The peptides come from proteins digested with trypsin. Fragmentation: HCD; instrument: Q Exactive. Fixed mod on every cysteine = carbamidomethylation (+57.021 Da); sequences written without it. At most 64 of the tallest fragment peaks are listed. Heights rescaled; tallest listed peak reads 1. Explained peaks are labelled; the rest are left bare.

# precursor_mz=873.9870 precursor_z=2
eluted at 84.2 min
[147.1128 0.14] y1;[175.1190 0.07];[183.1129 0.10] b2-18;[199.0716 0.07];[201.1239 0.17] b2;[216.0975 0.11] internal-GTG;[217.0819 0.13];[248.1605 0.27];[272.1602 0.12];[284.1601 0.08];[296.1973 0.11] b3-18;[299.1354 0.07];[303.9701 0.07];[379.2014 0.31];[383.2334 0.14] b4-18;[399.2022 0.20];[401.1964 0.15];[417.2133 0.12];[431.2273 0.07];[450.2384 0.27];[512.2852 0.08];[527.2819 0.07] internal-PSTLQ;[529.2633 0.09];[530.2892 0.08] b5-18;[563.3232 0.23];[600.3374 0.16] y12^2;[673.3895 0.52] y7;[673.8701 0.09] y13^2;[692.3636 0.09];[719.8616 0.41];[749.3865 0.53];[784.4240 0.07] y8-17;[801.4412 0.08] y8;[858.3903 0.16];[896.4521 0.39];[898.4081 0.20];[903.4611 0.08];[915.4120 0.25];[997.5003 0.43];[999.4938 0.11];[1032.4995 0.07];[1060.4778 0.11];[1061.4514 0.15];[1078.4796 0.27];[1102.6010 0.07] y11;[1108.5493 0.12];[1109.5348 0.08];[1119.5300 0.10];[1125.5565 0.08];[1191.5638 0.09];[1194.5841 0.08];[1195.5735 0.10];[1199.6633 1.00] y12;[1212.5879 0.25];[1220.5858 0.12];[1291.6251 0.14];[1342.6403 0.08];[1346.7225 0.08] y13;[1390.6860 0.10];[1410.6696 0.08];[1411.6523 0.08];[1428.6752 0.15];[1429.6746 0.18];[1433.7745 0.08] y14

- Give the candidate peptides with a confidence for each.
  VTLSFPSTLQPGTGTLK
Reliability: confident, 98%
Runners-up: none in contention
Likely also present: TGIEQGSNAGYLSESQTFGELAMTK (3+), giving y2 248.1605, b3 272.1602, y3 379.2014, y4 450.2384, b5 529.2633, y5 563.3232, y6 692.3636, y7 749.3865, b9 858.3903, y8 896.4521, b10 915.4120, y9 997.5003, b11 1078.4796, y10 1125.5565, b12 1191.5638, y11 1212.5879, y13 1428.6752